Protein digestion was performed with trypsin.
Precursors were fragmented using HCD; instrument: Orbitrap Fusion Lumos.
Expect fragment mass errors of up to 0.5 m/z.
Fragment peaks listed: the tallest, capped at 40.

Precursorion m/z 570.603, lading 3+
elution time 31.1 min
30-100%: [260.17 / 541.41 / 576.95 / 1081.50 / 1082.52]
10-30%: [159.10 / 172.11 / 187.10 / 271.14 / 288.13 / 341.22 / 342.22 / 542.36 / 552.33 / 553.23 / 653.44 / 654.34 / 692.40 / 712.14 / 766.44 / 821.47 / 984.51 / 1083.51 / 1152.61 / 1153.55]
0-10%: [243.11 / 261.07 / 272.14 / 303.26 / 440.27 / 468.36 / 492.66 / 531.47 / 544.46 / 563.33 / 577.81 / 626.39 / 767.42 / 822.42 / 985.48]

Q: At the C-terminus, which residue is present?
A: Arginine, R.

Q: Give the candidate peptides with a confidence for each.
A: TWGNVAPYEEMEKR - confident

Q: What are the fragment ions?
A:
159.10	imm W
260.17	a2
288.13	b2
303.26	y2
492.66	y7^2
541.41	y8^2
563.33	y4
576.95	y9^2
626.39	y10^2
692.40	y5
712.14	y12^2
821.47	y6
822.42	y6 13C
984.51	y7
985.48	y7 13C
1081.50	y8
1082.52	y8 13C
1152.61	y9
1153.55	y9 13C

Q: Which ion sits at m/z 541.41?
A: mz=541.41; ion=y8^2; description=the last 8 residues (PYEEMEKR), charge 2+

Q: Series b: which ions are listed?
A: b2.

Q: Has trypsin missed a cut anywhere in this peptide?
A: missed=1; after K13.